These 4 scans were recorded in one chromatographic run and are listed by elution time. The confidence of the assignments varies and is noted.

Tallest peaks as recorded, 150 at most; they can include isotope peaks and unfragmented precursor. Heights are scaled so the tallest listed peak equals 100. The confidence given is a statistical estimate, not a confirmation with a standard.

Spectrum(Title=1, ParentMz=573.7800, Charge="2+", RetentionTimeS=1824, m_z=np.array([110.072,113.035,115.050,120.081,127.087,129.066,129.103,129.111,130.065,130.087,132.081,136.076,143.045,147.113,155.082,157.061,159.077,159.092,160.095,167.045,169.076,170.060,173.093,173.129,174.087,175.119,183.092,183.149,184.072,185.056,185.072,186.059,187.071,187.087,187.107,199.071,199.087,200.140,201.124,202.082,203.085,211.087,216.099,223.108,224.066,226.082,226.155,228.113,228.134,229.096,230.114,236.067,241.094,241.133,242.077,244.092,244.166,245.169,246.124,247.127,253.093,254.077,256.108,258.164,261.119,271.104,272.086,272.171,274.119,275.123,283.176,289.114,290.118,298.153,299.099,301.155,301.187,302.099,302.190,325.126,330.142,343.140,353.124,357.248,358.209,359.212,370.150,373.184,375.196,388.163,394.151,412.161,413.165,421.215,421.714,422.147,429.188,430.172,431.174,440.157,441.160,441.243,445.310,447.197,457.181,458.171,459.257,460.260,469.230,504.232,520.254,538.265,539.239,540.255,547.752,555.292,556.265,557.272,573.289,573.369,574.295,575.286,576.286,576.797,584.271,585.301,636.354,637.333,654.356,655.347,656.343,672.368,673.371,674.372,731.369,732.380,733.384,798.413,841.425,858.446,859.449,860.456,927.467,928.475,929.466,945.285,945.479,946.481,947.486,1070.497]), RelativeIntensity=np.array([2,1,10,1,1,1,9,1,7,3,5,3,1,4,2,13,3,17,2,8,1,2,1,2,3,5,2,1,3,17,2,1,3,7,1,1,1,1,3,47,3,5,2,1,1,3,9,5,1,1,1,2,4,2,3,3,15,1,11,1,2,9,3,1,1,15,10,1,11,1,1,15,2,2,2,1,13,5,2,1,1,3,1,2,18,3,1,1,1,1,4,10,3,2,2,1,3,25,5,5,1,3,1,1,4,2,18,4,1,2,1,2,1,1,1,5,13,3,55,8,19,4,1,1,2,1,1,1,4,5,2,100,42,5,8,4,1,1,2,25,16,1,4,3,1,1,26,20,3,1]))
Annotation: 147.113: y1 +K; 244.166: y2 +P; 301.187: y3 +G; 358.209: y4 +G; 459.257: y5 +T; 672.368: y7 +VN; 858.446: y8 +W; 945.479: y9 +S; 202.082: b2 +SN; 289.114: b3 +S; 129.103: y1-H2O; 130.087: y1-NH3; 226.155: y2-H2O; 283.176: y3-H2O; 441.243: y5-H2O; 555.292: y6-H2O; 654.356: y7-H2O; 655.347: y7-NH3; 841.425: y8-NH3; 421.215: y8-NH3++; 927.467: y9-H2O; 184.072: b2-H2O; 185.056: b2-NH3; 271.104: b3-H2O; 272.086: b3-NH3; 457.181: b4-H2O; 458.171: b4-NH3; 174.087: a2; 261.119: a3; 115.050: int. GG; 127.087: int. GP-CO; 155.082: int. GP; 159.077: int. TG; 216.099: int. NT; 246.124: int. SW-CO; 256.108: int. SW-H2O; 274.119: int. SW; 330.142: int. NTGG; 370.150: int. NSW-H2O; 373.184: int. SWV; 388.163: int. NSW; 159.092: Imm-W; 160.095: Imm-W M+1; 186.059: b2-NH3 M+1; 203.085: b2 M+1; 245.169: y2 M+1; 247.127: int. SW-CO M+1; 275.123: int. SW M+1; 290.118: b3 M+1; 302.190: y3 M+1; 359.212: y4 M+1; 421.714: y8-NH3++ M+1; 460.260: y5 M+1; 673.371: y7 M+1; 674.372: y7 M+2; 859.449: y8 M+1; 860.456: y8 M+2; 928.475: y9-H2O M+1; 946.481: y9 M+1; 947.486: y9 M+2
Peptide call: SNSWVNTGGPK (confident)
Precursor error: -0.9 ppm; Cleavages seen: 8 of 10

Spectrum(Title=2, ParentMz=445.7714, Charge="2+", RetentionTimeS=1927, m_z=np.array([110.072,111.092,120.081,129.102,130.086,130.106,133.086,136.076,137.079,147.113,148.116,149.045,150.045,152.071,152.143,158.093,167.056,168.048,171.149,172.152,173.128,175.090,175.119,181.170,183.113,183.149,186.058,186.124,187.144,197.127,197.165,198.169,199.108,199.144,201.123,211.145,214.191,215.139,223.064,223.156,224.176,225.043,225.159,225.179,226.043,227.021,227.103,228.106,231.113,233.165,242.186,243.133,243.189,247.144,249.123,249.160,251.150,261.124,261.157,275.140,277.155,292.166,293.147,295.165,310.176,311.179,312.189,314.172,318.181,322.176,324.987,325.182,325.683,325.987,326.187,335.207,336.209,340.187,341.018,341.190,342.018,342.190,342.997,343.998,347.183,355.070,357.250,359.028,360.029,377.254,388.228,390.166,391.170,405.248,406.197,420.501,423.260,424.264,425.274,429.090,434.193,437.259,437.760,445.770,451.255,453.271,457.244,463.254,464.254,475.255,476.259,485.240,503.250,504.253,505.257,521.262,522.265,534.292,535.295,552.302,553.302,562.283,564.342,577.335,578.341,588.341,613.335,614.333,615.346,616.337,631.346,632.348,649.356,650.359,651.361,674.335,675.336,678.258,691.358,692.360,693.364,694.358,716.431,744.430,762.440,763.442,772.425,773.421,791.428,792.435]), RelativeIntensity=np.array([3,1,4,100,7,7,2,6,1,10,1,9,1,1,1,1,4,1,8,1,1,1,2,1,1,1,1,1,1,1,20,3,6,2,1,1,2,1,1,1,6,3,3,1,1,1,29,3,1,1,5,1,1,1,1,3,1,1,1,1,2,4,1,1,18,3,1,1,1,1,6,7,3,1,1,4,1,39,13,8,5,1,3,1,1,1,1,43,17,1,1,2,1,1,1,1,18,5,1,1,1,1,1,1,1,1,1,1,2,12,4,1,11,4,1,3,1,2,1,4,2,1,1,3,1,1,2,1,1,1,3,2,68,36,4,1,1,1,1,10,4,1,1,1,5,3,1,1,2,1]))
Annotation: 147.113: y1 +K; 310.176: y2 +Y; 423.260: y3 +L; 552.302: y4 +E; 649.356: y5 +P; 325.182: y5++; 762.440: y6 +I; 242.186: b2 +KI; 744.430: b6; 129.102: y1-H2O; 130.086: y1-NH3; 292.166: y2-H2O; 293.147: y2-NH3; 405.248: y3-H2O; 534.292: y4-H2O; 631.346: y5-H2O; 224.176: b2-H2O; 225.159: b2-NH3; 451.255: b4-NH3; 564.342: b5-NH3; 214.191: a2; 716.431: a6; 437.259: precursor-NH3++; 445.770: precursor++; 322.176: int. IPE-H2O; 340.187: int. IPE; 406.197: int. ELY; 453.271: int. IPEL; 503.250: int. PELY; 136.076: Imm-Y; 130.106: y1-H2O M+1; 137.079: Imm-Y M+1; 148.116: y1 M+1; 225.179: b2-H2O M+1; 243.189: b2 M+1; 311.179: y2 M+1; 325.683: y5++ M+1; 326.187: y5++ M+2; 341.190: int. IPE M+1; 342.190: int. IPE M+2; 424.264: y3 M+1; 437.760: precursor-NH3++ M+1; 504.253: int. PELY M+1; 505.257: int. PELY M+2; 535.295: y4-H2O M+1; 553.302: y4 M+1; 632.348: y5-H2O M+1; 650.359: y5 M+1; 651.361: y5 M+2; 763.442: y6 M+1
Peptide call: KIPELYK (likely); else KIPQ[+0.9840]LYK (unlikely)
More than one peptide fits the precursor and some of the fragments.

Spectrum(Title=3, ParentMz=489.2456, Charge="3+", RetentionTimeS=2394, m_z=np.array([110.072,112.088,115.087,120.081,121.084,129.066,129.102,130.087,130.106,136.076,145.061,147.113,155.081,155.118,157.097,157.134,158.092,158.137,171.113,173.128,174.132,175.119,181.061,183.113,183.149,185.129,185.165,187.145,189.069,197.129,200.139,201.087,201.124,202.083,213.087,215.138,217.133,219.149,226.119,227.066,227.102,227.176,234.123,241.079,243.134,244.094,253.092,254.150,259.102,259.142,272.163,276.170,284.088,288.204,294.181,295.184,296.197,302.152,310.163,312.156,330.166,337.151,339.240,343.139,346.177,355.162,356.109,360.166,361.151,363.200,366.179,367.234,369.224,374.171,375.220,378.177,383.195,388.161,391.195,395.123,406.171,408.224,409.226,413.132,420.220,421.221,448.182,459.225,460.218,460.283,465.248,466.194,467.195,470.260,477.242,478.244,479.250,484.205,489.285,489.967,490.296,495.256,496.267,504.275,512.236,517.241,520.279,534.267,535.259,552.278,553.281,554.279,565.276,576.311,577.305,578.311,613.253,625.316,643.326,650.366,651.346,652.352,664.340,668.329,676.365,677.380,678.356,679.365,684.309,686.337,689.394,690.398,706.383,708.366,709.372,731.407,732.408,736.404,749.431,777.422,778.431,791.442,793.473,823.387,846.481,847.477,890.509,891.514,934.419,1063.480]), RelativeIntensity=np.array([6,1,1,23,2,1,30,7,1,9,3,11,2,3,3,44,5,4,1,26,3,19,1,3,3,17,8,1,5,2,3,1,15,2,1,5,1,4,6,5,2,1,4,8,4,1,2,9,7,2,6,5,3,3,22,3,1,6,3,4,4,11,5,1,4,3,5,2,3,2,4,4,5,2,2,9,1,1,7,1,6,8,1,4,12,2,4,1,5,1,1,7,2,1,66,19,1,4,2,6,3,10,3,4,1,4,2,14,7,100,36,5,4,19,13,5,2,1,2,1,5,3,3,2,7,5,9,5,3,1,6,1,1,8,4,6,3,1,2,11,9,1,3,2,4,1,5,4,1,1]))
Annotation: 147.113: y1 +K; 294.181: y2 +F; 408.224: y3 +N; 495.256: y4 +S; 552.278: y5 +G; 651.346: y6 +V; 708.366: y7 +G; 823.387: y8 +N[+0.9840]; 185.129: b2 +AL; 272.163: b3 +S; 643.326: b6 +LEE; 129.102: y1-H2O; 130.087: y1-NH3; 276.170: y2-H2O; 391.195: y3-NH3; 477.242: y4-H2O; 534.267: y5-H2O; 346.177: y7-NH3++; 934.419: y9-H2O; 254.150: b3-H2O; 367.234: b4-H2O; 625.316: b6-H2O; 157.134: a2; 145.061: int. GS; 157.097: int. GV; 173.128: int. LS-CO; 183.113: int. LS-H2O; 201.124: int. LS; 202.083: int. SN; 215.138: int. LE-CO; 243.134: int. LE; 259.102: int. GSN; 312.156: int. SLE-H2O; 330.166: int. SLE; 406.171: int. GSNF; 120.081: Imm-F; 121.084: Imm-F M+1; 130.106: y1-H2O M+1; 158.137: a2 M+1; 174.132: int. LS-CO M+1; 295.184: y2 M+1; 409.226: y3 M+1; 478.244: y4-H2O M+1; 479.250: y4-H2O M+2; 553.281: y5 M+1; 554.279: y5 M+2; 652.352: y6 M+1; 709.372: y7 M+1
Peptide call: ALSLEEN[+0.9840]GVGSNFK (confident)
Precursor error: +3.6 ppm; Cleavages seen: 10 of 13

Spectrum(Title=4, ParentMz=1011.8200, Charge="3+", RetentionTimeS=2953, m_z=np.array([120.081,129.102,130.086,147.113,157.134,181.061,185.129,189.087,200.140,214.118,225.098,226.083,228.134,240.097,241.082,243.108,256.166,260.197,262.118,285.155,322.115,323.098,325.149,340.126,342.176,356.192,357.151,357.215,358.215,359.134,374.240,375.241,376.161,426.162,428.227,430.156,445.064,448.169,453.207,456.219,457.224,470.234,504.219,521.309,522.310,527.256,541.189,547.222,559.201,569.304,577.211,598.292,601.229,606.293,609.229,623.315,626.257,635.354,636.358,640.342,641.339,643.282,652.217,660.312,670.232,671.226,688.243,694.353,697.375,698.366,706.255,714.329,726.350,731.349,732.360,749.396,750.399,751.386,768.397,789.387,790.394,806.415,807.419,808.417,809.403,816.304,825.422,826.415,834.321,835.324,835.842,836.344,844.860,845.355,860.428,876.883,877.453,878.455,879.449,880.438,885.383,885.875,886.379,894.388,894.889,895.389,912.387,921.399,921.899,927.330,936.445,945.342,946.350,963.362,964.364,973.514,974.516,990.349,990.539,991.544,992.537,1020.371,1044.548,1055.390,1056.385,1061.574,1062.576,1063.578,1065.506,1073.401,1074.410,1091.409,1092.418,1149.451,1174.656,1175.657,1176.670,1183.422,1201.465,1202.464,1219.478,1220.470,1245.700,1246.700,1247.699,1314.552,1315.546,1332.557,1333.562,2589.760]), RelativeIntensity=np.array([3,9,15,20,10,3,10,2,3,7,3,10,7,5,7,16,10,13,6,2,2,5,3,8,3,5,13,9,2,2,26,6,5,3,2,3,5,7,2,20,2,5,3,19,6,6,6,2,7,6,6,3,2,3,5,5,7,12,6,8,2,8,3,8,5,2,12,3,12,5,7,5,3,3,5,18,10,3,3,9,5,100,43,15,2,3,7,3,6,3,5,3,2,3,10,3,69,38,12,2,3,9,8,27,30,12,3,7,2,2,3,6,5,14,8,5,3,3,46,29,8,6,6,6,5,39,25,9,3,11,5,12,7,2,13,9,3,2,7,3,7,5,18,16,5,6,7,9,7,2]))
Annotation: 147.113: y1 +K; 260.197: y2 +L; 374.240: y3 +N; 521.309: y4 +F; 635.354: y5 +N; 749.396: y6 +N; 806.415: y7 +G; 877.453: y8 +A; 990.539: y9 +I; 1061.574: y10 +A; 1174.656: y11 +L; 1245.700: y12 +A; 189.087: b2 +TS; 448.169: b5 +GSD; 577.211: b6 +E; 706.255: b7 +E; 834.321: b8 +Q; 963.362: b9 +E; 1020.371: b10 +G; 1091.409: b11 +A; 1219.478: b13 +GA; 1332.557: b14 +I; 129.102: y1-H2O; 130.086: y1-NH3; 357.215: y3-NH3; 732.360: y6-NH3; 789.387: y7-NH3; 860.428: y8-NH3; 973.514: y9-NH3; 1044.548: y10-NH3; 430.156: b5-H2O; 559.201: b6-H2O; 688.243: b7-H2O; 816.304: b8-H2O; 945.342: b9-H2O; 1073.401: b11-H2O; 1201.465: b13-H2O; 1314.552: b14-H2O; 1315.546: b14-NH3; 157.134: int. AI-CO; 185.129: int. AI; 200.140: int. IN-CO; 214.118: int. NV; 228.134: int. IN; 243.108: int. NQ; 256.166: int. ALA; 262.118: int. NF; 285.155: int. NVA; 342.176: int. QNV; 356.192: int. INQ; 357.151: int. NQN; 376.161: int. NNF; 456.219: int. NQNV; 470.234: int. INQN; 120.081: Imm-F; 358.215: y3-NH3 M+1; 375.241: y3 M+1; 457.224: int. NQNV M+1; 522.310: y4 M+1; 636.358: y5 M+1; 750.399: y6 M+1; 790.394: y7-NH3 M+1; 807.419: y7 M+1; 808.417: y7 M+2; 835.324: b8 M+1; 878.455: y8 M+1; 946.350: b9-H2O M+1; 964.364: b9 M+1; 974.516: y9-NH3 M+1; 991.544: y9 M+1; 1062.576: y10 M+1; 1063.578: y10 M+2; 1074.410: b11-H2O M+1; 1092.418: b11 M+1; 1175.657: y11 M+1; 1176.670: y11 M+2; 1202.464: b13-H2O M+1; 1246.700: y12 M+1; 1247.699: y12 M+2; 1333.562: b14 M+1
Peptide call: TSGSDEEQEGAGAINQNVALAIAGNNFNLK isolated at M+1 (possible); else TSGSDEEQEGAGAINQN[+0.9840]VALAIAGNNFNLK (unlikely); else TSGSDEEQEGAGAINQ[+0.9840]NVALAIAGNNFNLK (unlikely); else TSGSDEEQEGAGAIN[+0.9840]QNVALAIAGNNFNLK (unlikely)

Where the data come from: The sample analysed here came from Homo sapiens. Digested with trypsin. Tandem mass spectra were obtained by HCD.